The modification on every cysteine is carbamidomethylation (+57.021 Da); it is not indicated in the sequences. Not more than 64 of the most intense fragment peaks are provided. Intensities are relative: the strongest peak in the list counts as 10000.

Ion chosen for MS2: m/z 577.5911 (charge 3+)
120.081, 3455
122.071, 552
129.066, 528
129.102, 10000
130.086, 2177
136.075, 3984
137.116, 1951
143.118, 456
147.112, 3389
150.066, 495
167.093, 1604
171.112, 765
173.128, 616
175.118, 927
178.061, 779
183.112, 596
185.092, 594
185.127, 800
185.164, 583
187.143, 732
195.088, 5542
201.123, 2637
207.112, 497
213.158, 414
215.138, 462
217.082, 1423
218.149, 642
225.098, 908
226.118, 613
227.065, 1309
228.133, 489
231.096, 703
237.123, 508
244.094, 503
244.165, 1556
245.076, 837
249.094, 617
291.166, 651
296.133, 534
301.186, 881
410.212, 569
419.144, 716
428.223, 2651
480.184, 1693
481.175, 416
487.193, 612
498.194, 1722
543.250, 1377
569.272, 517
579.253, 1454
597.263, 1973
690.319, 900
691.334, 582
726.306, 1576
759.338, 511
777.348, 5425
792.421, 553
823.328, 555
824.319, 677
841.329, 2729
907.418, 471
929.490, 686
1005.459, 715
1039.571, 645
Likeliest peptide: GHTDSVQ(+0.98)DISFDHSGK (confidence 99%)
Elemental formula: C72H107N21O29 | Error: -1.7 ppm | Intensity explained: 68% | Source protein: Platelet-activating factor acetylhydrolase IB subunit beta (PAFAH1B1, P43034) | Residues: 148-163 | Protein's organism: Homo sapiens | Observed mass: 1729.751 Da | Order not fixed by the main ion series: G1-H2, D4-S5, S14-G15
Peak annotations:
120.081, 3455 = imm(F)
122.071, 552 = ?
129.066, 528 = ?
129.102, 10000 = y1-H2O+
130.086, 2177 = y1-NH3+
136.075, 3984 = ?
137.116, 1951 = ?
143.118, 456 = ?
147.112, 3389 = y1+
150.066, 495 = ?
167.093, 1604 = a2+
171.112, 765 = ?
173.128, 616 = IS-CO internal
175.118, 927 = ?
178.061, 779 = ?
183.112, 596 = IS-H2O internal
185.092, 594 = ?
185.127, 800 = ?
185.164, 583 = ?
187.143, 732 = ?
195.088, 5542 = b2+
201.123, 2637 = IS internal
207.112, 497 = ?
213.158, 414 = ?
215.138, 462 = ?
217.082, 1423 = TD internal
218.149, 642 = ?
225.098, 908 = HS internal
226.118, 613 = ?
227.065, 1309 = ?
228.133, 489 = ?
231.096, 703 = ?
237.123, 508 = ?
244.094, 503 = ?
244.165, 1556 = ?
245.076, 837 = Q(+0.98)D internal
249.094, 617 = ?
291.166, 651 = y3+
296.133, 534 = b3+
301.186, 881 = ?
410.212, 569 = y4-H2O+
419.144, 716 = ?
428.223, 2651 = y4+
480.184, 1693 = b5-H2O+
481.175, 416 = ?
487.193, 612 = SFDH internal
498.194, 1722 = b5+
543.250, 1377 = y5+
569.272, 517 = ?
579.253, 1454 = b6-H2O+
597.263, 1973 = b6+
690.319, 900 = y6+
691.334, 582 = ?
726.306, 1576 = b7+
759.338, 511 = y7-H2O+
777.348, 5425 = y7+
792.421, 553 = ?
823.328, 555 = b8-H2O+
824.319, 677 = ?
841.329, 2729 = b8+
907.418, 471 = ?
929.490, 686 = ?
1005.459, 715 = y9+
1039.571, 645 = ?

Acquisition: This sample is of Homo sapiens origin. Recorded for this sample: material: eutopic endometrial stromal cells; clinical group: control (no endometriosis); method: SILAC spike-in standard, Q Exactive LC-MS/MS. Protease for the digest: trypsin. Frag. method: HCD.